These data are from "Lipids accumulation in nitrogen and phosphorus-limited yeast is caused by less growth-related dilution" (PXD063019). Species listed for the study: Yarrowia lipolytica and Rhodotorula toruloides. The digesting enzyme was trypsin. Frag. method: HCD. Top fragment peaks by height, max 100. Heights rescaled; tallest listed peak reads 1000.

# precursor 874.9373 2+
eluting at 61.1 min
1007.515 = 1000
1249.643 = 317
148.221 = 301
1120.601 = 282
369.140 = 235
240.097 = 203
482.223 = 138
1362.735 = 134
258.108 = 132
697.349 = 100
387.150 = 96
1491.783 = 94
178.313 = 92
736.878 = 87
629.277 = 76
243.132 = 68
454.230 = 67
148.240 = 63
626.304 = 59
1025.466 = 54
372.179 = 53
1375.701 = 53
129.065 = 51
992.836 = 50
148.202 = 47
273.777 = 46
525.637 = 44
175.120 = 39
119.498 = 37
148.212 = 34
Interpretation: EQEIELPNVANTTYK, probability 99%
Modifications: none
Calculated monoisotopic mass: 1747.8628 Da
Mass error: -1.6 ppm
Share of listed intensity explained: 74%
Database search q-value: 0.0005
Observed mass: 1747.860 Da
Ions assigned: 697.349 y6 | 1007.515 y9 | 1120.601 y10 | 1249.643 y11 | 1362.735 y12 | 1491.783 y13 | 258.108 b2 | 387.150 b3 | 629.277 b5 | 240.097 b2-H2O | 369.140 b3-H2O | 482.223 b4-H2O | 243.132 internal-EI | 372.179 internal-EIE | 454.230 internal-ELPN